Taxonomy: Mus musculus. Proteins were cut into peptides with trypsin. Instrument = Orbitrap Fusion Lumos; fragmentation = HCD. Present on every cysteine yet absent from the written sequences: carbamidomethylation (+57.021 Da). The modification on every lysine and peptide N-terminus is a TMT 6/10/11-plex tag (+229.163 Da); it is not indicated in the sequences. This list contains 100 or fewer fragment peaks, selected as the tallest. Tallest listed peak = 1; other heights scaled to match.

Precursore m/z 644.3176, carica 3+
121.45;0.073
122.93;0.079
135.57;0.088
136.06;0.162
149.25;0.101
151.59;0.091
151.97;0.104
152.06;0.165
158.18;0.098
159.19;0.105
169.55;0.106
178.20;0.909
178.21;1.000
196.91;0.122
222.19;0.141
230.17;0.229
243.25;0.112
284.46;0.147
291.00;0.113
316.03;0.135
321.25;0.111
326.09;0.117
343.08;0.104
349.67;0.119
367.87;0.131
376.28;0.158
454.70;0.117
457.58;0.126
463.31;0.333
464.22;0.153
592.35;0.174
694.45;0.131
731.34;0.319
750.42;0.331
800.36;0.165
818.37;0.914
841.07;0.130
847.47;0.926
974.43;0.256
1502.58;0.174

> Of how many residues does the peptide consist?
Number of residues: 13.

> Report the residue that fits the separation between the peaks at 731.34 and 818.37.
The step is 87.03; serine (S) has residue mass 87.03 and matches it.

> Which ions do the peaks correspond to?
y1: 376.28
y2: 463.31
y3: 592.35
y5: 750.42
y6: 847.47
b4: 731.34
b5: 818.37
b5-H2O: 800.36
cleaved tag: 230.17

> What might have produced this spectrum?
#1 EENESHEPSAESK - 99%

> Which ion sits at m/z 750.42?
For m/z 750.42, the assignment is y5: the last 5 residues (SAESK), charge 1+.

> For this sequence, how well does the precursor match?
m/z calculated: 644.3180. Resulting error: -0.6 ppm.